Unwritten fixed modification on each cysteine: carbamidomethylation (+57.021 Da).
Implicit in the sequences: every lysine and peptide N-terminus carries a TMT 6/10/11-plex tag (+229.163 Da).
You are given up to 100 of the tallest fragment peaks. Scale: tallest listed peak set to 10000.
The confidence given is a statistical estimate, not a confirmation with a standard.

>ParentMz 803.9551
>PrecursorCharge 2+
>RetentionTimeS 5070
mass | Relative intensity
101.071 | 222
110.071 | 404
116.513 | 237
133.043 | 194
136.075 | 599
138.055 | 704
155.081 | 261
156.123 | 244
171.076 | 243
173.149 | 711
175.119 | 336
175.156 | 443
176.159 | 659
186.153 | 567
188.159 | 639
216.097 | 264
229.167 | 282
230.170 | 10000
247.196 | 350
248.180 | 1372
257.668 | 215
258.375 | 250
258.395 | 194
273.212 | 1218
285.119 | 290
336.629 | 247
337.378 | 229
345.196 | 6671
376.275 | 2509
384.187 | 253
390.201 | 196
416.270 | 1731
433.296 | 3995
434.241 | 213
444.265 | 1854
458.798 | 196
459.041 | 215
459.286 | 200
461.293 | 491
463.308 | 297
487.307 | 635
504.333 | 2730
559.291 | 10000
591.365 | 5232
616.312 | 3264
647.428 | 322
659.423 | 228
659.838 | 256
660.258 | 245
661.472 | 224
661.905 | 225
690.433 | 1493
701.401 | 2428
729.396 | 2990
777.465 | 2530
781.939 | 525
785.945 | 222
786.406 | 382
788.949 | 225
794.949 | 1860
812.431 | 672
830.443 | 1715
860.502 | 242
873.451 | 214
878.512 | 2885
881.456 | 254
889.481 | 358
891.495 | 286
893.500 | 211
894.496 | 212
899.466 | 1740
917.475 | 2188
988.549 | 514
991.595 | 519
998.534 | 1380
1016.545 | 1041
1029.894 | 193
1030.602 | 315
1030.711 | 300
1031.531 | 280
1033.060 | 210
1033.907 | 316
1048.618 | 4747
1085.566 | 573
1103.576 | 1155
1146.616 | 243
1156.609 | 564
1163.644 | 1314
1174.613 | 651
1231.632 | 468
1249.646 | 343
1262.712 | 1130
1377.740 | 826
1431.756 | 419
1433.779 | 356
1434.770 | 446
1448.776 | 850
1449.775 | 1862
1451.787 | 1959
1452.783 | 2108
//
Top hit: DVDGLTSVSAGK
ID confidence: very strong
Could also be: none in contention
PTMs: only the fixed ones
Matched intensity: 75%
Protein match: C-1-tetrahydrofolate synthase, cytoplasmic (Mthfd1, Q922D8)
Taxon: Mus musculus
Order not fixed by the main ion series: none
Explained peaks: 376.275 y1, 433.296 y2, 504.333 y3, 591.365 y4, 690.433 y5, 777.465 y6, 878.512 y7, 991.595 y8, 1048.618 y9, 1163.644 y10, 1262.712 y11, 345.196 b1, 444.265 b2, 559.291 b3, 616.312 b4, 729.396 b5, 830.443 b6, 917.475 b7, 1016.545 b8, 1103.576 b9, 1174.613 b10, 1231.632 b11, 487.307 y3-17, 860.502 y7-18, 1030.602 y9-18, 1146.616 y10-17, 812.431 b6-18, 899.466 b7-18, 998.534 b8-18, 1085.566 b9-18, 1156.609 b10-18, 416.270 a2, 701.401 a5, 889.481 a7, 988.549 a8, 794.949 precursor-18(2+), 216.097 internal SAG, 230.170 whole tag

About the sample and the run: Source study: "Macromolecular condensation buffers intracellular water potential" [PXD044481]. The sample analysed here came from Mus musculus. Experimental condition: material: primary lung fibroblasts; tmt channels: control, hypoosmotic, hyperosmotic, low temperature, high temperature (duplicates) mixed in one run. The enzyme used for digestion was trypsin. Acquisition: HCD on Q Exactive.